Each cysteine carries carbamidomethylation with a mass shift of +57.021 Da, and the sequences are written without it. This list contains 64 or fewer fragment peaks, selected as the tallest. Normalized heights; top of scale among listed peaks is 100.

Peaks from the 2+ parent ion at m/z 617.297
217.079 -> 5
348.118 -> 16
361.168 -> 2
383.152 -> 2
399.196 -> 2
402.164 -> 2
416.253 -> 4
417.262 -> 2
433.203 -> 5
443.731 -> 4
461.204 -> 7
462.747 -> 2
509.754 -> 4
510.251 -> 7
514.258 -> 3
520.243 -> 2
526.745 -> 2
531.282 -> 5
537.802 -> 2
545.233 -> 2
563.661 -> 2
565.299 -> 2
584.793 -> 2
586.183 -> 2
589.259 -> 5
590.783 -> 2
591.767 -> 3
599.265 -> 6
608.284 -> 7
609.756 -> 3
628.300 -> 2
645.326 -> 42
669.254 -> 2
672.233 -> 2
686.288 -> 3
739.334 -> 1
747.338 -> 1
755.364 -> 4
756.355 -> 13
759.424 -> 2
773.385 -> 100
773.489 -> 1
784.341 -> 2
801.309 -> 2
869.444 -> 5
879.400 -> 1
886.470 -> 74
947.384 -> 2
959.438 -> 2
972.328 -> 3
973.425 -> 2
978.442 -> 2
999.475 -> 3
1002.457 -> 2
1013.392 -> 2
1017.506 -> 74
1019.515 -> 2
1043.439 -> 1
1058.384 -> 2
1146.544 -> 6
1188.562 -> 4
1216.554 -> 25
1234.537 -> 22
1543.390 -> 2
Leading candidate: SEMLQNDQIR (near certain, 99%)
Modifications: none
Calculated mass: 1232.5819 Da
Explained intensity: 72%
Backbone bonds with an ion: 7 of 9
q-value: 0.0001
Protein: Translocation protein sec66 (PDIGIT_LOCUS2169, A0A9W4U505)
Residues: 149-158
Measured neutral mass: 1232.579 Da
Cleavage: one end was not made by the enzyme
Residues the ladder does not order: Q8-R10
Peak annotations:
b2+	217.08
b3+	348.12
y3+	416.25
y7++	443.73
b4+	461.20
y4-NH3+	514.26
y4+	531.28
b5+	589.26
precursor-H2O++	608.28
y5-NH3+	628.30
y5+	645.33
b6-NH3+	686.29
y6-H2O+	755.36
y6-NH3+	756.36
y6+	773.39
b7-NH3+	801.31
y7-NH3+	869.44
y7+	886.47
y8+	1017.51
y9+	1146.54

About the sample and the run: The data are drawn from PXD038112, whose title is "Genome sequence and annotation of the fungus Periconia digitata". The sample was sourced from Periconia digitata. Sample details: strain: Y3 (CNCM I-4278); material: mycelium. The proteins underwent trypsin digestion. Instrument | timsTOF Pro.